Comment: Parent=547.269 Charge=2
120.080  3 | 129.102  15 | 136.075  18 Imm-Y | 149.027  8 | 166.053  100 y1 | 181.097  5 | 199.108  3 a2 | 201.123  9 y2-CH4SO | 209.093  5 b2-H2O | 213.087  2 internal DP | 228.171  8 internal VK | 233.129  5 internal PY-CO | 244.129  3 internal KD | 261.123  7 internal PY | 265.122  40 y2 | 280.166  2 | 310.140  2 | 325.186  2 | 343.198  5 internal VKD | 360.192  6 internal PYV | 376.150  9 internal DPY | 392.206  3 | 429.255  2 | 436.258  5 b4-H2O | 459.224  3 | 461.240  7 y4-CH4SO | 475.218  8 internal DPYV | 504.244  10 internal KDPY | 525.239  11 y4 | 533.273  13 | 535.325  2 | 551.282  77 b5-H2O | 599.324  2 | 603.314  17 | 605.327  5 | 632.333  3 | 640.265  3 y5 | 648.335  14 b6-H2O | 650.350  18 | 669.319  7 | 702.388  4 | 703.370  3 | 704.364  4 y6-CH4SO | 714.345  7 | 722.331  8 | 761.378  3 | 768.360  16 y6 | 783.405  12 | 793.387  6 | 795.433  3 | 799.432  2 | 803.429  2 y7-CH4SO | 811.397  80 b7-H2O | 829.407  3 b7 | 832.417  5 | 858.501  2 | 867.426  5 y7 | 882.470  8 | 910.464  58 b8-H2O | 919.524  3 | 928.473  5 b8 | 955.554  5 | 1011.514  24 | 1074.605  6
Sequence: EPVKDPYVM[+15.9949] (99%)
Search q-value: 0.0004 | Source protein: Pleckstrin homology domain-containing family G member 2 (PLEKHG2, Q9H7P9) | Observed mass: 1092.523 Da

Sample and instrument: Sampled organism(s): Homo sapiens. Protease: none. Instrument for these spectra: Q Exactive.